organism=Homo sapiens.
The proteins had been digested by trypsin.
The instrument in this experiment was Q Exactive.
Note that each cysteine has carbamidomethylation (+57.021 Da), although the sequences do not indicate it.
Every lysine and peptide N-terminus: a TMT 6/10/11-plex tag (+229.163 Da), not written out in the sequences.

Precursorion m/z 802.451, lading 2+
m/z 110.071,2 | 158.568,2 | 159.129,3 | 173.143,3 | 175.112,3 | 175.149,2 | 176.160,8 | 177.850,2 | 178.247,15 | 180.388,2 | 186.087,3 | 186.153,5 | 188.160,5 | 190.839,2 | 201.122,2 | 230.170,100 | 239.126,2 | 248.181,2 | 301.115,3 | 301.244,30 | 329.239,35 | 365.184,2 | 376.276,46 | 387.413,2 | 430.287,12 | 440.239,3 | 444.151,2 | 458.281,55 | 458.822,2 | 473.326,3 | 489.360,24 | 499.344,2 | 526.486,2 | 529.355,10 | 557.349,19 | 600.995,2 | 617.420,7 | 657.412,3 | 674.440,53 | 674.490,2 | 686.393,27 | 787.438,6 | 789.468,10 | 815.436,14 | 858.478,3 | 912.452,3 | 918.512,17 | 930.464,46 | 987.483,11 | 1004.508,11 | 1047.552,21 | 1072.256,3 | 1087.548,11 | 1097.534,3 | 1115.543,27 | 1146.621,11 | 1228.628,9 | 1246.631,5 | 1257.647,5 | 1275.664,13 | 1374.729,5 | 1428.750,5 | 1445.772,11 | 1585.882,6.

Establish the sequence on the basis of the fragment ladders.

For the precursor at m/z 802.451 in charge state 2+, the neutral mass is 1602.887 Da.

y series read C-terminus first; origin at water plus a proton (19.018):
y1 376.276: +357.258 = K(+229.16)
y2 489.360: +113.084 = L/I
y3 617.420: +128.060 = Q
y4 674.440: +57.020 = G
y5 789.468: +115.028 = D
y6 918.512: +129.044 = E
y7 1047.552: +129.040 = E
y8 1146.621: +99.069 = V
y9 1275.664: +129.043 = E
Step from the final y ion to the whole peptide (MH+): 328.23 = V with the terminal +229.16

b series, read from the N-terminus, starting from a proton (1.007):
b1 329.239: +328.232 = V with the terminal +229.16
b2 458.281: +129.042 = E
b3 557.349: +99.068 = V
b4 686.393: +129.044 = E
b5 815.436: +129.043 = E
b6 930.464: +115.028 = D
b7 987.483: +57.019 = G
b8 1115.543: +128.060 = Q
b9 1228.628: +113.085 = L/I
Mass difference, last b ion to MH+ minus H2O: 357.26 = K(+229.16)

The peptide in the match is VEVEEDGQLK, at 1602.887 Da by calculation. Caveat: nothing in these steps tells L from I.

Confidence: near certain
Ion assignments:
186.087: int. GQ
230.170: intact tag
301.115: int. DGQ
301.244: a1
329.239: b1
376.276: y1
430.287: a2
458.281: b2
489.360: y2
529.355: a3
557.349: b3
617.420: y3
657.412: y4-NH3
674.440: y4
686.393: b4
787.438: a5
789.468: y5
815.436: b5
912.452: b6-H2O
918.512: y6
930.464: b6
987.483: b7
1047.552: y7
1087.548: a8
1097.534: b8-H2O
1115.543: b8
1146.621: y8
1228.628: b9
1257.647: y9-H2O
1275.664: y9